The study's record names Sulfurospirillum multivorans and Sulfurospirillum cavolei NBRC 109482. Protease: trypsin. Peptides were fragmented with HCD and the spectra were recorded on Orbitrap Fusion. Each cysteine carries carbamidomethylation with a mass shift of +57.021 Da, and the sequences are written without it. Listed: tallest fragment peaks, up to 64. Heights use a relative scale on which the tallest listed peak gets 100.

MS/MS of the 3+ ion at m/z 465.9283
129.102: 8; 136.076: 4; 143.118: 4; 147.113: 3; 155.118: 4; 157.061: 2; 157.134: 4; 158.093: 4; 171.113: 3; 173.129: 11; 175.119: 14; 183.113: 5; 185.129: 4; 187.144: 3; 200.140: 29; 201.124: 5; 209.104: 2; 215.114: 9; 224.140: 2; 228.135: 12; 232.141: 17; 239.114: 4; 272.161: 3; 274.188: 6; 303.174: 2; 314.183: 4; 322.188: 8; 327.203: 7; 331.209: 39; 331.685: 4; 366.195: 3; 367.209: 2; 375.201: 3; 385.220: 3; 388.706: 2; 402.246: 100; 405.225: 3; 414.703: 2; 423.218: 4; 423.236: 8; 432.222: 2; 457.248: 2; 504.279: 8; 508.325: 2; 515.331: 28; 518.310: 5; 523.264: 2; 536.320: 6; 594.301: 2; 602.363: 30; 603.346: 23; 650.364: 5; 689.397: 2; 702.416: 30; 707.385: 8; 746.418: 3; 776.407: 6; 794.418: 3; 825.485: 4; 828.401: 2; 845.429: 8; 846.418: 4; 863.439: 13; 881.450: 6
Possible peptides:
1. LAHTLNGSSLAVGR (firm)
Mods: none | Formula: C59H102N20O19 | Theoretical neutral mass: 1394.7630 Da | Intensity explained: 67% | Bonds covered: 12 of 13 | Protein match: Serine--tRNA ligase (serS, A0AA86DYW1) | Position in protein: 375-388 | Precursor neutral mass: 1394.763 Da
Assigned peaks:
internal-AV-CO: 143.118
a2: 157.134
y1-NH3: 158.093
internal-AV: 171.113
internal-SL-CO: 173.129
y1: 175.119
internal-SL-H2O: 183.113
b2: 185.129
internal-SL: 201.124
internal-AH: 209.104
y2-NH3: 215.114
y2: 232.141
internal-HT: 239.114
internal-SLA: 272.161
y3-NH3: 314.183
b3: 322.188
y3: 331.209
y4-NH3: 385.220
b8-H2O++: 388.706
y4: 402.246
b4-H2O: 405.225
b4: 423.236
b9-H2O++: 432.222
a5: 508.325
y5: 515.331
b5-H2O: 518.310
b5: 536.320
y6: 602.363
b6: 650.364
y7: 689.397
b7: 707.385
y8: 746.418
b8-H2O: 776.407
b8: 794.418
b9-H2O: 863.439
b9: 881.450
Looks chimeric with: NLVVTEVR, charge 2, m/z 465.27; its peaks: b2 228.135, y2 274.188, b3 327.203, y4 504.279, y5 603.346, y6 702.416